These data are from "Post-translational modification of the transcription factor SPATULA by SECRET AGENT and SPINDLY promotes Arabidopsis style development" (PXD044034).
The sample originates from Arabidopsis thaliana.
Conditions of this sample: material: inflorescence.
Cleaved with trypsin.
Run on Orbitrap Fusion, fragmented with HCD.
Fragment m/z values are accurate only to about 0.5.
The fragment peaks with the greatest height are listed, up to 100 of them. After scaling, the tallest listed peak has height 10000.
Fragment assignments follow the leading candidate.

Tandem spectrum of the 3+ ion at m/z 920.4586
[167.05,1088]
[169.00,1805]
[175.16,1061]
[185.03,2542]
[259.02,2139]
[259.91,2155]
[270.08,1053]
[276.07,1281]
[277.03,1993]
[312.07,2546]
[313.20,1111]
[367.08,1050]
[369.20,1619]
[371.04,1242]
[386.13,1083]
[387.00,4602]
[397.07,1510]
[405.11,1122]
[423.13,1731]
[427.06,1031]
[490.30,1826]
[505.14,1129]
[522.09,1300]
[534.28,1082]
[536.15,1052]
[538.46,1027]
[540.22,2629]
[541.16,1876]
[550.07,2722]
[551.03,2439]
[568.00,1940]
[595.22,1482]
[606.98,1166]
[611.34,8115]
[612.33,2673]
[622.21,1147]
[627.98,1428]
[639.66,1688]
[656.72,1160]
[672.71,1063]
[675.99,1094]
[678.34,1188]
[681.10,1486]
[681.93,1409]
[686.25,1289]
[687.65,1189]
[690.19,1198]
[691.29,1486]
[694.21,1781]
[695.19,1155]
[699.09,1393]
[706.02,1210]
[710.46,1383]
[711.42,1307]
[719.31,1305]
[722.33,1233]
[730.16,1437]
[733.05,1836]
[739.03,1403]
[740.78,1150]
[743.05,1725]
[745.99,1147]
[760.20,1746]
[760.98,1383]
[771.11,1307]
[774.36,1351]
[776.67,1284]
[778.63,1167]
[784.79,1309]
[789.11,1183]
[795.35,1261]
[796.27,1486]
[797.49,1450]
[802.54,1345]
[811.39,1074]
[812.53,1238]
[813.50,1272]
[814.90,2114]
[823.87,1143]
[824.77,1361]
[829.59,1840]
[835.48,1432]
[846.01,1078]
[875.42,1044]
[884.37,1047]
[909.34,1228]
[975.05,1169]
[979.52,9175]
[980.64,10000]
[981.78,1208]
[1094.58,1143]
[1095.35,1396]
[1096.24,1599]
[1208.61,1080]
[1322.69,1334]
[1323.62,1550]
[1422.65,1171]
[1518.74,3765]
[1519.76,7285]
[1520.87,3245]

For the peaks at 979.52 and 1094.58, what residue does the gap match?
That is a gap of 115.06, so it matches aspartate (D) (residue mass 115.03).

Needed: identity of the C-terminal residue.
It is arginine (R).

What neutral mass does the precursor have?
2758.354 Da, calculated as (m/z − 1.00728) × 3.

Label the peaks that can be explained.
- y1, 175.16
- y3, 386.13
- y5, 611.34
- y7, 811.39
- y9, 979.52
- y10, 1094.58
- y12, 1322.69
- y14, 1518.74
- y15++, 823.87
- b2, 277.03
- b3, 405.11
- b12++, 719.31
- b2-H2O, 259.02
- b3-H2O, 387.00
- a4, 540.22
- y6 or b12-H2O++, 710.46
- y5 13C, 612.33

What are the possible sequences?
1) EM(+15.99)QYMIAVMQPVDIDPATVPKPNR	99%

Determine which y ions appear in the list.
y1, y3, y5, y7, y9, y10, y12, y14 and y15.

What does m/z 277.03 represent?
The signal at m/z 277.03 corresponds to b2, namely the first 2 residues (EM), charge 1+.